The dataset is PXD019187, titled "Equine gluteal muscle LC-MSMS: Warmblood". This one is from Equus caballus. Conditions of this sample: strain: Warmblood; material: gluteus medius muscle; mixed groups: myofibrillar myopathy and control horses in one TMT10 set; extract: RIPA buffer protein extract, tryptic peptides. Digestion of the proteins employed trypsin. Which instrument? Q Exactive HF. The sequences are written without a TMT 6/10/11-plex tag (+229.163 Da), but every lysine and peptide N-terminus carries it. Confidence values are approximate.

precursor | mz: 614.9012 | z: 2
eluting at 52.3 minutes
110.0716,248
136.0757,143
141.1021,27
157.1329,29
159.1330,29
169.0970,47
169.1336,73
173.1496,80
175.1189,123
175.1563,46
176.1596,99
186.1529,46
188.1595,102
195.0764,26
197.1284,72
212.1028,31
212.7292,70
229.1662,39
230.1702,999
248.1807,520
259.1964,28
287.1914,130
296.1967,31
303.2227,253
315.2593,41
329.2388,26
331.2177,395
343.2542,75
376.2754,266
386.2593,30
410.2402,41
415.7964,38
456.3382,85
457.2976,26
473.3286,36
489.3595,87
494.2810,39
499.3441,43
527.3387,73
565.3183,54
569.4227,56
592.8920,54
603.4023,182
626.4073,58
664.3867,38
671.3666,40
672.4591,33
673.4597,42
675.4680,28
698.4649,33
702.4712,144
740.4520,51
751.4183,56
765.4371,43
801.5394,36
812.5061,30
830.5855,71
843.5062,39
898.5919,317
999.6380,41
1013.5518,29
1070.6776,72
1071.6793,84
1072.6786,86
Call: TPVVNLK [99%]
Formula: C51[13C]8H103N11[15N]2O14 | Monoisotopic mass: 1227.7957 Da | Intensity explained: 47% | Bonds covered: 6 of 6 | From protein: Nebulin (NEB, F6U1P4) | Organism: Equus caballus | Observed mass: 1227.788 Da | Order not fixed by the main ion series: none
Ions assigned: intact tag = 230.1702, b1 = 331.2177, y6 = 898.5919, y1 = 376.2754, a1 = 303.2227, y3 = 603.4023, y4 = 702.4712, y2 = 489.3595, b3 = 527.3387, b4 = 626.4073, b5 = 740.4520, a3 = 499.3441, internal PVVN = 410.2402, y5 = 801.5394, internal PVV = 296.1967